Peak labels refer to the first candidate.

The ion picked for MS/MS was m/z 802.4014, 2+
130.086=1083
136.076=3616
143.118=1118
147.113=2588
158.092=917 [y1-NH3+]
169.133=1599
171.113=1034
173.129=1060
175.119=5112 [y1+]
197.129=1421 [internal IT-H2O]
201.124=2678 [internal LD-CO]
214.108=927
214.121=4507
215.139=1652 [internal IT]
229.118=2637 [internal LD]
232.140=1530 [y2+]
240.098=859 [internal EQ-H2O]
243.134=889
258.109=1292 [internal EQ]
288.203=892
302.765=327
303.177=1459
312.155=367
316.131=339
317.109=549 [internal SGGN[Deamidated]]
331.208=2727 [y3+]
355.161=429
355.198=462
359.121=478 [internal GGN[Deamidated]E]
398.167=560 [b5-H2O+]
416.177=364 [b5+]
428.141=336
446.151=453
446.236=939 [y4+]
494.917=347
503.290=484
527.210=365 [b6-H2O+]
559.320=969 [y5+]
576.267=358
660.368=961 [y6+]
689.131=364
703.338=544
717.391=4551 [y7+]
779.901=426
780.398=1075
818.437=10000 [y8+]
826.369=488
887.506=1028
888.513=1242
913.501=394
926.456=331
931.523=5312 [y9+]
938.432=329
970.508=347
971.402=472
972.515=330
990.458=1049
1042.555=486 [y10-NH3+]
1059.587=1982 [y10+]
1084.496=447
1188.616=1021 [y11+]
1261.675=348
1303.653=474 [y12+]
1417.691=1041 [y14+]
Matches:
1) VSGGN[Deamidated]EQITGTLDVGR (high, 99%)
Chemical formula: C65H110N20O27; Precursor error: +2.1 ppm; Bonds covered: 13 of 15; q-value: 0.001

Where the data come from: Protease for the digest: trypsin. Measured on Q Exactive.